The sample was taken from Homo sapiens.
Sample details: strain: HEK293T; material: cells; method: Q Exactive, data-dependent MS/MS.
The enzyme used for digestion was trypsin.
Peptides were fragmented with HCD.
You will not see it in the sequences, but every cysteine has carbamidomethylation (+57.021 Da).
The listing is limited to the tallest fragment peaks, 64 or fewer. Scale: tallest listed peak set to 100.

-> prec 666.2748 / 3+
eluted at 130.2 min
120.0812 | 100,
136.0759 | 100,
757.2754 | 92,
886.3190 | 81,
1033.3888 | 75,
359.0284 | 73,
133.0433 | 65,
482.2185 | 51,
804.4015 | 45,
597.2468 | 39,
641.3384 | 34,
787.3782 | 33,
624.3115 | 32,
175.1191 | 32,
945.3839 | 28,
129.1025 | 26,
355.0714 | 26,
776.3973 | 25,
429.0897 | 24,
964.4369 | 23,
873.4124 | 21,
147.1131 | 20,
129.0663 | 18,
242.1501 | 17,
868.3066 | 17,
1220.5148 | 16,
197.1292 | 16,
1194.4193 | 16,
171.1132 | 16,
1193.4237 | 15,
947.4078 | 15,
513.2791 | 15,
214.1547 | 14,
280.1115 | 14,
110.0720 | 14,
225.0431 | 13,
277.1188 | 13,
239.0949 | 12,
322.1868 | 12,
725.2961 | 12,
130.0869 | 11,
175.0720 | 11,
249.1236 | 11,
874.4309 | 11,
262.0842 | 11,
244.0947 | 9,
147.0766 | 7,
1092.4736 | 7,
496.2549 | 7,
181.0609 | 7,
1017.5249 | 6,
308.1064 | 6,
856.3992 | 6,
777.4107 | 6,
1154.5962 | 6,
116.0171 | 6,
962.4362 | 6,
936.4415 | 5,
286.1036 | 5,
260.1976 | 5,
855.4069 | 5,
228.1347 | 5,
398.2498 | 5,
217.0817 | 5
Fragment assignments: 175.12 y1 +R | 322.19 y2 +F | 482.22 y3 +C | 597.25 y4 +D | 757.28 y5 +C | 886.32 y6 +E | 1033.39 y7 +F | 1193.42 y8 +C | 242.15 b2 +QL | 398.25 b3 +R | 513.28 b4 +D | 641.34 b5 +Q | 804.40 b6 +Y | 964.44 b7 +C | 868.31 y6-H2O | 496.25 b4-NH3 | 624.31 b5-NH3 | 787.38 b6-NH3 | 947.41 b7-NH3 | 214.15 a2 | 936.44 a7 | 244.09 int(DQ) | 249.12 int(FE-CO) | 277.12 int(FE) | 280.11 int(CF-CO) | 308.11 int(CF) | 120.08 Imm-F | 133.04 Imm-C(cam) | 136.08 Imm-Y | 1194.42 y8 isotope
Call: QLRDQYCFECDCFR
Match probability: 99%
PTMs: only the fixed ones; Molecular formula: C83H121N25O27S3; Theoretical neutral mass: 1995.8026 Da; Protein: Histone-lysine N-methyltransferase SMYD3 (SMYD3, Q9H7B4); Protein positions: 252-265; Species: Homo sapiens; Measured neutral mass: 1995.803 Da; Order not shown by the fragments: Q1-L2